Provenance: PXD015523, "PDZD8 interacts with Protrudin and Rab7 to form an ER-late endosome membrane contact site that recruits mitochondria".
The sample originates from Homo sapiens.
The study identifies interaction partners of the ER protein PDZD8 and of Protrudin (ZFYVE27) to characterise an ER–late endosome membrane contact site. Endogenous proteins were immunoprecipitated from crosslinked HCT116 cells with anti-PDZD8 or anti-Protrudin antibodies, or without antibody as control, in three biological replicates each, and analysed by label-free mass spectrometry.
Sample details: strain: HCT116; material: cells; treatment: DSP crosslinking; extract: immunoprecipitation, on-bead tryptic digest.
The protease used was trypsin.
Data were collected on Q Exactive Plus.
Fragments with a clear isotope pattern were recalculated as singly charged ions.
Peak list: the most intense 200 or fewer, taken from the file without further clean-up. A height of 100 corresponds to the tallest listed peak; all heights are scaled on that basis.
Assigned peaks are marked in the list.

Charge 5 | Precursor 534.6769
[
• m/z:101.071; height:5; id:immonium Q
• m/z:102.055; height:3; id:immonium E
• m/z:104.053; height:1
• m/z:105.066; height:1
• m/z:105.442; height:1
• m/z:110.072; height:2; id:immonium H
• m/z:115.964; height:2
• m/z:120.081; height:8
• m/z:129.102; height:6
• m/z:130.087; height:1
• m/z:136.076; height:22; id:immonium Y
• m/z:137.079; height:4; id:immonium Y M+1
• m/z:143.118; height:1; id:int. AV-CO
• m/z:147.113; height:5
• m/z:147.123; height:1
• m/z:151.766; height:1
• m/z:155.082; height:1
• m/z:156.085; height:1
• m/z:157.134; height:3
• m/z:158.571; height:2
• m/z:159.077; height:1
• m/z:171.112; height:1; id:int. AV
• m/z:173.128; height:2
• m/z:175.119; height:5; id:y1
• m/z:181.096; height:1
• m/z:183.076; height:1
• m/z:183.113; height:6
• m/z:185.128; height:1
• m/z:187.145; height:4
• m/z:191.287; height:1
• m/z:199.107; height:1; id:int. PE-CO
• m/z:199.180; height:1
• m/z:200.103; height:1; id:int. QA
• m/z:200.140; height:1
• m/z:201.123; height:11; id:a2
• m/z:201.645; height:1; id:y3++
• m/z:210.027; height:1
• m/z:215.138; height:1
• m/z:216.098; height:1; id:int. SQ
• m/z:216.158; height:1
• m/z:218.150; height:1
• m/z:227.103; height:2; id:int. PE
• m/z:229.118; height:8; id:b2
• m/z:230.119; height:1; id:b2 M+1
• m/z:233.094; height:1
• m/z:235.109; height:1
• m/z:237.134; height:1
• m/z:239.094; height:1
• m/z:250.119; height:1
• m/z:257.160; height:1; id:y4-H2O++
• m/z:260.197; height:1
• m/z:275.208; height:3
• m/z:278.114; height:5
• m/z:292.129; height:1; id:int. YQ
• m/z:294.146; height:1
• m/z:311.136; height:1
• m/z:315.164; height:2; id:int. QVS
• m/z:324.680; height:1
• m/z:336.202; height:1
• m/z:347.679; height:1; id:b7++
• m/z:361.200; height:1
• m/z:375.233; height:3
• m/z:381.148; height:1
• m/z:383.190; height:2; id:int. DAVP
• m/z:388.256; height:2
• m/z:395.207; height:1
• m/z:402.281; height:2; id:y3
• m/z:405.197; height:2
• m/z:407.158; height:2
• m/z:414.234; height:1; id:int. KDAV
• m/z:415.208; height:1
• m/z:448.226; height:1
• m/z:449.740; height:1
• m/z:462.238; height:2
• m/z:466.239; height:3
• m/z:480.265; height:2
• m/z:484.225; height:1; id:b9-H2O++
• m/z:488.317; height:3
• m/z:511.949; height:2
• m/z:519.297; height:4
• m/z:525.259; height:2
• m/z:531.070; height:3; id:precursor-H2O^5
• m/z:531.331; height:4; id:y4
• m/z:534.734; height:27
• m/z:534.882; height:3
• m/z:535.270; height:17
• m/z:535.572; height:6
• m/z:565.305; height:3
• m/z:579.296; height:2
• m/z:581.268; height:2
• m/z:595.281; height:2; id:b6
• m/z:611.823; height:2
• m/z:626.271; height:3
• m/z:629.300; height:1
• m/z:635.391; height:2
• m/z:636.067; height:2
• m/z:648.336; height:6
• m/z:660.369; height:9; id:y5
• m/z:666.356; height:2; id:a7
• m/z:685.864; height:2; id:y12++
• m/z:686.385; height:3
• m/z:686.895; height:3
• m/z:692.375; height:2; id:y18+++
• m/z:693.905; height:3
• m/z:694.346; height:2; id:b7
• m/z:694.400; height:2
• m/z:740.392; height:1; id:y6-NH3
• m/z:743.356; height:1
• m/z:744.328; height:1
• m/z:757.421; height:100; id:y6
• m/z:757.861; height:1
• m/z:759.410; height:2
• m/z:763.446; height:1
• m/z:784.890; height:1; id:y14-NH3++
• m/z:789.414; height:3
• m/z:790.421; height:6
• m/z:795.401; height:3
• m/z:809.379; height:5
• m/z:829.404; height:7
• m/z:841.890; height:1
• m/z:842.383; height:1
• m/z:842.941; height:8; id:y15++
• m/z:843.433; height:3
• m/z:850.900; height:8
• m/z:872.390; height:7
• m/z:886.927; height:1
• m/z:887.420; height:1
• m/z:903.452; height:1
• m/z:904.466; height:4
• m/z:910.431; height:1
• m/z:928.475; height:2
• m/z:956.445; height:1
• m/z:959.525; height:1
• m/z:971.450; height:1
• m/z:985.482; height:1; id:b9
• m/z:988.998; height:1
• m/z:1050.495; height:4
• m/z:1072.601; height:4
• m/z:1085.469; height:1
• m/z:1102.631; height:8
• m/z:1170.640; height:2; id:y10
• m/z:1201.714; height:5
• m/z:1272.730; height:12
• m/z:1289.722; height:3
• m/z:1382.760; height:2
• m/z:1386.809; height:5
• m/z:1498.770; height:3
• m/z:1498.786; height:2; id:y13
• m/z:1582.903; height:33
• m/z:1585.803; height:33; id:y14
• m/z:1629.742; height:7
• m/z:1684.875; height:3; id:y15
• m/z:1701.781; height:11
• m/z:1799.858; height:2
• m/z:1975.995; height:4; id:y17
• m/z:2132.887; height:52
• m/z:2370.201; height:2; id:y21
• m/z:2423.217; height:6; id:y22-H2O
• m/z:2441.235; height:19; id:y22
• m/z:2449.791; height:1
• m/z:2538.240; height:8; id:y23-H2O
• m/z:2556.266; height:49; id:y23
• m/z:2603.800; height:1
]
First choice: LDAGHTVYQVSQAEKDAVPEEVKR
ID confidence: confident
Lower-ranked matches: n/a
PTMs: none
Chemical formula: C115H185N33O40
Error: +0.9 ppm
Share of listed intensity explained: 46%
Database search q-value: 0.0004
From protein: von Willebrand factor A domain-containing protein 8 (VWA8, A3KMH1)
Residues: 1590-1613
Species: Homo sapiens
Neutral mass: 2668.348 Da
Order not shown by the fragments: G4-T6, Y8-Q9, A13-E14, K15-V18, V22-K23